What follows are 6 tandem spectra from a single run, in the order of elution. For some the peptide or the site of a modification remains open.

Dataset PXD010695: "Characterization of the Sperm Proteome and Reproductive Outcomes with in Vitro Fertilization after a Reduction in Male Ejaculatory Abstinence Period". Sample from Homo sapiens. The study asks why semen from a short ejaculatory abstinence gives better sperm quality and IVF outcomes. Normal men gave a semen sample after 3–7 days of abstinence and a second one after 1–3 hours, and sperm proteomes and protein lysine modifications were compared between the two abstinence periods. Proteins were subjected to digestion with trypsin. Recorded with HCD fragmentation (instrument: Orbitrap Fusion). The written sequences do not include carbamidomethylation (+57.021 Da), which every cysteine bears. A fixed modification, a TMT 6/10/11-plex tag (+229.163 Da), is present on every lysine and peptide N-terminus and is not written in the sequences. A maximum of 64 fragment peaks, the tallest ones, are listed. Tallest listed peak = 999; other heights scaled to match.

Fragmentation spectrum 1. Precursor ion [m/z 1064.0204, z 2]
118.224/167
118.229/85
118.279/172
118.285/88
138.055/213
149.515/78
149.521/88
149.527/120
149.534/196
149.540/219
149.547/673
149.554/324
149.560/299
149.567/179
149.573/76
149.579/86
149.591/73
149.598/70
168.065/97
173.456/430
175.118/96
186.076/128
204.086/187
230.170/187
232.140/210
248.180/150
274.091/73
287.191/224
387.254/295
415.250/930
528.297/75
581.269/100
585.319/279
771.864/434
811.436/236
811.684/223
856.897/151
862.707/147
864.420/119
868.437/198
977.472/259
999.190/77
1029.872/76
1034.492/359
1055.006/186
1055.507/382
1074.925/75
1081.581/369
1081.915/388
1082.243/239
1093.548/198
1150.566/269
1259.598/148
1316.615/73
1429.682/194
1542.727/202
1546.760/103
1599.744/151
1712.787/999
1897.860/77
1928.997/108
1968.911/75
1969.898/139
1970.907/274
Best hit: GQP[Oxidation]GP[Oxidation]P[Oxidation]GPQGP[Oxidation]P[Oxidation]GIGYEGR 75%; anything else 25%
Assigned peaks: 175.118 -> y1; 230.170 -> tag ion; 232.140 -> y2; 287.191 -> b1; 387.254 -> a2; 415.250 -> b2; 528.297 -> b3; 581.269 -> y5; 585.319 -> b4; 771.864 -> y15^2+; 856.897 -> y17^2+; 864.420 -> y8; 868.437 -> b7; 977.472 -> y9; 1034.492 -> y10; 1055.006 -> parent-H2O^2+; 1055.507 -> parent-NH3^2+; 1093.548 -> b9; 1150.566 -> b10; 1259.598 -> y12; 1316.615 -> y13; 1429.682 -> y14; 1542.727 -> y15; 1546.760 -> b14; 1599.744 -> y16; 1712.787 -> y17

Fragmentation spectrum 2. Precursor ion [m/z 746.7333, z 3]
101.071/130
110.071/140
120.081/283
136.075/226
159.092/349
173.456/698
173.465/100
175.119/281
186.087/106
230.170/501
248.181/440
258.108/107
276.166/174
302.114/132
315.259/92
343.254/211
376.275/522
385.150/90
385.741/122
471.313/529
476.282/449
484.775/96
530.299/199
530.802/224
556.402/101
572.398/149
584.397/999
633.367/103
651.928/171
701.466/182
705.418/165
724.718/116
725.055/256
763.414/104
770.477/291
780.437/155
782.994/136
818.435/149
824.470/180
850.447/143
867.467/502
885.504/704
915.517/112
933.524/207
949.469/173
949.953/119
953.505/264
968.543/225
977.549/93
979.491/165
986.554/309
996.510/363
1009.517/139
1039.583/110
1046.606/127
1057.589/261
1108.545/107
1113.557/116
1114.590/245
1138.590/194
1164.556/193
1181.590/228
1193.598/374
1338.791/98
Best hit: LQIWDTAGQESFR[Deamidated]SITR 90%
Backbone bonds with an ion: 14 of 16
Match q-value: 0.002
Assigned peaks: 101.071 -> immonium Q; 120.081 -> immonium F; 159.092 -> immonium W; 175.119 -> y1; 186.087 -> internal GQ; 230.170 -> tag ion; 258.108 -> internal QE; 276.166 -> y2; 302.114 -> internal WD; 315.259 -> a1; 343.254 -> b1; 471.313 -> b2; 476.282 -> y4; 556.402 -> a3; 584.397 -> b3; 633.367 -> y5; 763.414 -> y6-NH3; 770.477 -> b4; 780.437 -> y6; 850.447 -> y7-NH3; 867.467 -> y7; 885.504 -> b5; 968.543 -> b6-H2O; 979.491 -> y8-NH3; 986.554 -> b6; 996.510 -> y8; 1039.583 -> b7-H2O; 1057.589 -> b7; 1164.556 -> y10-NH3; 1181.590 -> y10

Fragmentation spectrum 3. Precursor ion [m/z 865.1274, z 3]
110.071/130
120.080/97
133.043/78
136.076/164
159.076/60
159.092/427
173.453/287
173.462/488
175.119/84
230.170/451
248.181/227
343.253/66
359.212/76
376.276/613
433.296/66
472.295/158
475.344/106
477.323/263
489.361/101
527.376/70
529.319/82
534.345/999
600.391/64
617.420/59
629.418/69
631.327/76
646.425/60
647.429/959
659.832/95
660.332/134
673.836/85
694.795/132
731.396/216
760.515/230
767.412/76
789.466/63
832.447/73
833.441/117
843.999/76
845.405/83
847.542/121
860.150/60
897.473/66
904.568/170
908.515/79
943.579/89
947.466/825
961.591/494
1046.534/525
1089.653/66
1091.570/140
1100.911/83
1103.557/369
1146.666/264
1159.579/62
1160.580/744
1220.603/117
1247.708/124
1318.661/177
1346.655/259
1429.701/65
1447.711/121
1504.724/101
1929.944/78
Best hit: EIGW[Oxidation]TDVGGWTGQGGSILGTK 90%
Backbone bonds with an ion: 20 of 20
From protein: ATP-dependent 6-phosphofructokinase, platelet type (PFKP, Q01813)
Protein's organism: Homo sapiens
Assigned peaks: 159.076 -> internal TG; 159.092 -> immonium W; 230.170 -> tag ion; 359.212 -> b1; 376.276 -> y1; 472.295 -> b2; 477.323 -> y2; 529.319 -> b3; 534.345 -> y3; 629.418 -> y4-H2O; 647.429 -> y4; 731.396 -> b4; 760.515 -> y5; 832.447 -> b5; 847.542 -> y6; 904.568 -> y7; 943.579 -> y8-H2O; 947.466 -> b6; 961.591 -> y8; 1046.534 -> b7; 1089.653 -> y9; 1103.557 -> b8; 1146.666 -> y10; 1160.580 -> b9; 1247.708 -> y11; 1318.661 -> a10; 1346.655 -> b10; 1429.701 -> b11-H2O; 1447.711 -> b11; 1504.724 -> b12

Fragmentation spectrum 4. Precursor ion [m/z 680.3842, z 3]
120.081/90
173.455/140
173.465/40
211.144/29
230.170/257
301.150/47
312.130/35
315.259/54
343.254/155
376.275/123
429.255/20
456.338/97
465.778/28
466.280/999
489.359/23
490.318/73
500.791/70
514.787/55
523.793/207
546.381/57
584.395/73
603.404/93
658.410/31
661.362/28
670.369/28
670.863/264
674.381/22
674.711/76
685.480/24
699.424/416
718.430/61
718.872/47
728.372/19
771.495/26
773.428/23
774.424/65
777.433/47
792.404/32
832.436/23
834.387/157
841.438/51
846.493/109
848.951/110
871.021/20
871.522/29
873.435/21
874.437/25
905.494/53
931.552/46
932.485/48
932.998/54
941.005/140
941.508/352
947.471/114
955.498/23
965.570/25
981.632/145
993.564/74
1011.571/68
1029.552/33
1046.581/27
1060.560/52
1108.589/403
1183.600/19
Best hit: LLQDFFN[Deamidated]GRDLNK 99%
Backbone bonds with an ion: 11 of 12
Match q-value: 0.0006
From protein: Heat shock 70 kDa protein 1A (HSPA1A, P0DMV8)
Protein's organism: Homo sapiens
Assigned peaks: 120.081 -> immonium F; 230.170 -> tag ion; 315.259 -> a1; 343.254 -> b1; 376.275 -> y1; 429.255 -> y5-NH3^2+; 456.338 -> b2; 466.280 -> y6^2+; 490.318 -> y2; 514.787 -> y7-H2O^2+; 523.793 -> y7^2+; 584.395 -> b3; 603.404 -> y3; 661.362 -> b9^2+; 670.863 -> y9^2+; 674.381 -> parent-H2O^3+; 674.711 -> parent-NH3^3+; 699.424 -> b4; 718.430 -> y4; 718.872 -> b10^2+; 728.372 -> y10^2+; 792.404 -> y11^2+; 832.436 -> b12^2+; 846.493 -> b5; 848.951 -> y12^2+; 931.552 -> y6; 965.570 -> a6; 993.564 -> b6; 1029.552 -> y7-NH3; 1046.581 -> y7; 1108.589 -> b7

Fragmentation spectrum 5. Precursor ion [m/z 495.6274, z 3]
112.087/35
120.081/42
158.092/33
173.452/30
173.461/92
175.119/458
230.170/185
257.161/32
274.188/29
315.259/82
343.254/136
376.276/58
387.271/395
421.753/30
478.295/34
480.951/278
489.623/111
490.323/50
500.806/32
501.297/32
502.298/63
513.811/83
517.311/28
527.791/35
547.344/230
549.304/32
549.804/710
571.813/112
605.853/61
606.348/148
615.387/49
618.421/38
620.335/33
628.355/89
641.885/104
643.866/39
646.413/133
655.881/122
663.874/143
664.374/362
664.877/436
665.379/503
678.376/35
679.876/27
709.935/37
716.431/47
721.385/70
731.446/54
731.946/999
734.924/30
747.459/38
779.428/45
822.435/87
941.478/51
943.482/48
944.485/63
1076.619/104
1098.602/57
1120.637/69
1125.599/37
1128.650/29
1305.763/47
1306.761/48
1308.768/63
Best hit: none found

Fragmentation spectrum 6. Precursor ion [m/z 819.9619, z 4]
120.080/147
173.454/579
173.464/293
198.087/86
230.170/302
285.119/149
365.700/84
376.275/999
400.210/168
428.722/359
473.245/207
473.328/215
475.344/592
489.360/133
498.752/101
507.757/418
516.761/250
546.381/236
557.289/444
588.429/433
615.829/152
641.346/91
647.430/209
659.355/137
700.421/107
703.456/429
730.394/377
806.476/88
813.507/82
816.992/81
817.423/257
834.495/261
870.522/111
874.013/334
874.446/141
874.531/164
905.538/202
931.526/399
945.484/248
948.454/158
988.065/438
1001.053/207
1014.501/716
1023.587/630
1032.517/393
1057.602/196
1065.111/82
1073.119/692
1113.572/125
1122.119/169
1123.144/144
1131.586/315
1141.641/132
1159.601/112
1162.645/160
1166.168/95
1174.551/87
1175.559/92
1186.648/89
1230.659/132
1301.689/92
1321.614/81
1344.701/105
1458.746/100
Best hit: LDNSASGASVVAIDNKIEQAMDLVK as its M+1 isotope 99%
Backbone bonds with an ion: 21 of 24
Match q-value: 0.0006
From protein: TSC22 domain family protein 3 (TSC22D3, Q99576)
Protein's organism: Homo sapiens
Assigned peaks: 230.170 -> tag ion; 376.275 -> y1; 475.344 -> y2; 588.429 -> y3; 641.346 -> b4-H2O; 659.355 -> b4; 700.421 -> internal IDNK; 703.456 -> y4; 730.394 -> b5; 816.992 -> y10^2+; 817.423 -> b6; 834.495 -> y5; 874.013 -> y11^2+; 874.446 -> b7; 905.538 -> y6; 931.526 -> y12^2+; 945.484 -> b8; 988.065 -> y13^2+; 1001.053 -> b16^2+; 1014.501 -> b9-H2O; 1023.587 -> y14^2+; 1032.517 -> b9; 1057.602 -> b17^2+; 1073.119 -> y15^2+; 1113.572 -> b10-H2O; 1122.119 -> b18^2+; 1131.586 -> b10; 1166.168 -> y17^2+; 1230.659 -> b11; 1301.689 -> b12; 1344.701 -> b22^2+